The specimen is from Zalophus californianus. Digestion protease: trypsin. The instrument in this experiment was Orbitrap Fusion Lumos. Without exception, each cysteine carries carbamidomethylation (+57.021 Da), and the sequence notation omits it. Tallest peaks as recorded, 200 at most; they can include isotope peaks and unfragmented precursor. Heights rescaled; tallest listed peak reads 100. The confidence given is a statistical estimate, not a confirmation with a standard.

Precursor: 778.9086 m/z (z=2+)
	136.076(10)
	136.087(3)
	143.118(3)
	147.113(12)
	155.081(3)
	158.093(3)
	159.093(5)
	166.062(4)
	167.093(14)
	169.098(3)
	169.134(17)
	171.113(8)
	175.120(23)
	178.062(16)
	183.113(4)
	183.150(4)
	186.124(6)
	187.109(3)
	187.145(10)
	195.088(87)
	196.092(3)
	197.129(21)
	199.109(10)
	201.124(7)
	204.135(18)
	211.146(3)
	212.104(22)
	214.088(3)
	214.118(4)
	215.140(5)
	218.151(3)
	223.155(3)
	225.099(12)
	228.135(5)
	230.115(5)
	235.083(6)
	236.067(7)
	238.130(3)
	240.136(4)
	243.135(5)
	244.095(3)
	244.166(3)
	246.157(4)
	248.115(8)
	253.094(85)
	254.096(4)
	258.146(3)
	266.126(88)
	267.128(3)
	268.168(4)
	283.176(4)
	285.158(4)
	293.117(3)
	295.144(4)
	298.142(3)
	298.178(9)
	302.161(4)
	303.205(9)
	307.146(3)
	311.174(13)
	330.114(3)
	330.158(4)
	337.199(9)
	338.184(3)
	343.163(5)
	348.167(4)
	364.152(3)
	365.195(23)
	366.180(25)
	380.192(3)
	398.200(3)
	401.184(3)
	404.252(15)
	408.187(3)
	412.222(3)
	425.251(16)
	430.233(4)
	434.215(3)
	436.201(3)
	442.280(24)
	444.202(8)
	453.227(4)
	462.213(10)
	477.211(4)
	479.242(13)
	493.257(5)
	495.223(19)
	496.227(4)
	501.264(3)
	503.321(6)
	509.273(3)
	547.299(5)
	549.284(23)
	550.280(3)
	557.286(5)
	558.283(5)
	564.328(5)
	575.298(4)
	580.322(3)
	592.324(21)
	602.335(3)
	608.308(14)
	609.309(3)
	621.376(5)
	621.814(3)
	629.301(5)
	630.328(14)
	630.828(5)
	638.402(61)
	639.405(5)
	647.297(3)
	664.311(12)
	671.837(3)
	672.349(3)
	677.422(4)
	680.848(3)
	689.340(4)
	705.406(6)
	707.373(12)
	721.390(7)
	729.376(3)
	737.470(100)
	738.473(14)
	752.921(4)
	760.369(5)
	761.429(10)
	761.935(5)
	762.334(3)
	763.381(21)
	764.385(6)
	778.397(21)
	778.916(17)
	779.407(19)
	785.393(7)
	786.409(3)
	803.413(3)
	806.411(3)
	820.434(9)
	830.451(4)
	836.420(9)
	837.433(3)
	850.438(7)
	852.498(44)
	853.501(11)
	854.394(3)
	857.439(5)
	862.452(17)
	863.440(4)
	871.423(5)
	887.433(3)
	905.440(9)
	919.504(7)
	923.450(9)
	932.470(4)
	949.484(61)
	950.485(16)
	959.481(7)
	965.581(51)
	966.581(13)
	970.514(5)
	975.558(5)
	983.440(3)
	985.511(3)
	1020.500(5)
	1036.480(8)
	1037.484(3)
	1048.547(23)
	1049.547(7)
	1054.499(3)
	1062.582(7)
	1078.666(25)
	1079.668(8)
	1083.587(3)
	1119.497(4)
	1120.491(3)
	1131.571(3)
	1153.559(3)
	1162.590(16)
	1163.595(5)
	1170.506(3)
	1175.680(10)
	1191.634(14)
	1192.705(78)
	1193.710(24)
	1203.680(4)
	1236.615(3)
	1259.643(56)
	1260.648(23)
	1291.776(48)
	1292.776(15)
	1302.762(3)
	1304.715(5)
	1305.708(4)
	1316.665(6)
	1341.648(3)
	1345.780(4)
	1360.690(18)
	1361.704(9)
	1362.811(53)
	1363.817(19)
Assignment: DHIELVESMVTVGK 99%
Modified residues: none
Mass error: +7.1 ppm
Share of listed intensity explained: 17%
Backbone bonds with an ion: 12 of 13
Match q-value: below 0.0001
From protein: Adenosine 5'-monophosphoramidase HINT3 (HINT3, A0A6J2DU73)
Location: 102-115
Protein's organism: Zalophus californianus
Measured neutral mass: 1555.803 Da
Residues the ladder does not order: D1-H2
Marked peaks: [(147.113, "y1"), (204.135, "y2"), (303.205, "y3"), (404.252, "y4"), (503.321, "y5"), (721.390, "y7"), (850.438, "y8"), (1062.582, "y10"), (1191.634, "y11"), (1304.715, "y12"), (253.094, "b2"), (366.180, "b3"), (495.223, "b4"), (608.308, "b5"), (707.373, "b6"), (836.420, "b7"), (923.450, "b8"), (1054.499, "b9"), (1153.559, "b10"), (186.124, "y2-H2O"), (187.109, "y2-NH3"), (932.470, "y9-NH3"), (235.083, "b2-H2O"), (348.167, "b3-H2O"), (477.211, "b4-H2O"), (905.440, "b8-H2O"), (453.227, "b8-H2O²⁺"), (1036.480, "b9-H2O"), (225.099, "a2"), (338.184, "a3"), (240.136, "int(TVG-H2O)"), (258.146, "int(TVG)"), (380.192, "int(HIE)"), (254.096, "b2+i"), (496.227, "b4+i"), (609.309, "b5+i"), (1037.484, "b9-H2O+i"), (1305.708, "y12+i")]
Probable co-eluting peptide: GHAVNLLDVPVPVAR, charge 2, m/z 778.95; its peaks: y1 175.120, b2 195.088, y2 246.157, b3 266.126, b4 365.195, y4 442.280, b5 479.242, b6 592.324, y6 638.402, b7 705.406, y7 737.470, b8 820.434, y8 852.498, b9 919.504, y9 965.581, y10 1078.666, y11 1192.705, y12 1291.776, y13 1362.811